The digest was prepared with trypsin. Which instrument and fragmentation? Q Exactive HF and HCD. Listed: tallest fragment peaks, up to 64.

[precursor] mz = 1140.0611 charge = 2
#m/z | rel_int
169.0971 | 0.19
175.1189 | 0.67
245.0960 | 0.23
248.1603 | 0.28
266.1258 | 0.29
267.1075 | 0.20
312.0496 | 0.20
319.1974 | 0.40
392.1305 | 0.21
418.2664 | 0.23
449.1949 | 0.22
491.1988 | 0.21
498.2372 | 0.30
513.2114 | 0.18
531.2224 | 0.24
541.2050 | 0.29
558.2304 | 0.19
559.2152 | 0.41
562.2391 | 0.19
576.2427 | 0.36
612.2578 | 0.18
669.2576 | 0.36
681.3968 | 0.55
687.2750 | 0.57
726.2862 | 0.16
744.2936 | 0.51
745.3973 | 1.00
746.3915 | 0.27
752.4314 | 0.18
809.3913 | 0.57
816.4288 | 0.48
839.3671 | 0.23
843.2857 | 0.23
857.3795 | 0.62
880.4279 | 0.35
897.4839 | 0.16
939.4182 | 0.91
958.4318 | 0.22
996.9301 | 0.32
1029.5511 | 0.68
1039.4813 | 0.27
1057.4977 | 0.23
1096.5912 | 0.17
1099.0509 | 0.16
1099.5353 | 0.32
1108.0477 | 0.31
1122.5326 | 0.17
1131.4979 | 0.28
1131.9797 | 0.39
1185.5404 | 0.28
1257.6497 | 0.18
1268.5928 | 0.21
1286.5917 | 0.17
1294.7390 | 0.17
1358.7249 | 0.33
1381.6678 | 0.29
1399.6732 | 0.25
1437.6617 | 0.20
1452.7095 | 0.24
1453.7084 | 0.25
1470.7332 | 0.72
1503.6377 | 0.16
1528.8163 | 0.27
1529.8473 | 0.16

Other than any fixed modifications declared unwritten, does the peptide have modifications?
Yes (oxidation on M15 and oxidation on M16).

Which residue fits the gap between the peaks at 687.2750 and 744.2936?
The residue matching the gap of 57.0186 is glycine (G), residue mass 57.0215.

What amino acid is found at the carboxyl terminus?
K, that is, lysine.

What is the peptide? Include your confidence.
EYEHQGITVQTIAPM[Oxidation]M[Oxidation]VATK - 0.99

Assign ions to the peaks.
y2: 248.1603
y3: 319.1974
y4: 418.2664
y7: 809.3913
y8: 880.4279
b4: 559.2152
b5: 687.2750
b6: 744.2936
b7: 857.3795
b8: 958.4318
b9: 1057.4977
b11: 1286.5917
b12: 1399.6732
b13: 1470.7332
y7-CH4SO: 745.3973
y8-CH4SO: 816.4288
b4-H2O: 541.2050
b5-H2O: 669.2576
b6-H2O: 726.2862
b7-H2O: 839.3671
b9-H2O: 1039.4813
b11-H2O: 1268.5928
b12-H2O: 1381.6678
b13-H2O: 1452.7095
b13-NH3: 1453.7084
a4: 531.2224
int. AP: 169.0971
int. PM[Oxidation]: 245.0960
int. HQ: 266.1258
int. EH: 267.1075
int. PM[Oxidation]M[Oxidation]: 392.1305
int. PM[Oxidation]M[Oxidation]V: 491.1988
int. YEHQ: 558.2304
int. PM[Oxidation]M[Oxidation]VA: 562.2391

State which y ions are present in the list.
y2, y3, y4, y7 and y8.

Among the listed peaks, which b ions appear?
b4, b5, b6, b7, b8, b9, b11, b12 and b13.

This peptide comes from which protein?
Very-long-chain 3-oxooacyl-coA reductase let-767 (let-767, Q09517, Caenorhabditis elegans), residues 219 to 238.